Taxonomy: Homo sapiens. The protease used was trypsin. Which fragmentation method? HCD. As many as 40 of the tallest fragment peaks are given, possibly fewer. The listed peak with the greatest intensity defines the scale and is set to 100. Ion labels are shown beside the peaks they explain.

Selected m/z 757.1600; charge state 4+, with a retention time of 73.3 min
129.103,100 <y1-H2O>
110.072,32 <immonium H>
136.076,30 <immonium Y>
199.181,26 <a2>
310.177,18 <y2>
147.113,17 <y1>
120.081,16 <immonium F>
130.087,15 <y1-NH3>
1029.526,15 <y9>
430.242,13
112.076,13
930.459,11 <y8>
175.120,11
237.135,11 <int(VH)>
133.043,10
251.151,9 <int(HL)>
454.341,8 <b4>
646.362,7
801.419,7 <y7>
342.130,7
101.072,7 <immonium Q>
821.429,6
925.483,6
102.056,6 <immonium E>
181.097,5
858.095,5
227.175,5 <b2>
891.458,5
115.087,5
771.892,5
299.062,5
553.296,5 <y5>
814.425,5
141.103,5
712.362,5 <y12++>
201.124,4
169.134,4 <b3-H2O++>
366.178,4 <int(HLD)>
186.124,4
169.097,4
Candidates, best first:
1. LIKVHLDKAQQNNVEHKVETFSGVYK with an M+1 precursor (0.40)
2. LIKVHLDKAQQN(deam)NVEHKVETFSGVYK (0.15)
3. LIKVHLDKAQQNN(deam)VEHKVETFSGVYK (0.15)
4. LIKVHLDKAQ(deam)QNNVEHKVETFSGVYK (0.10)
5. something unlisted (0.20)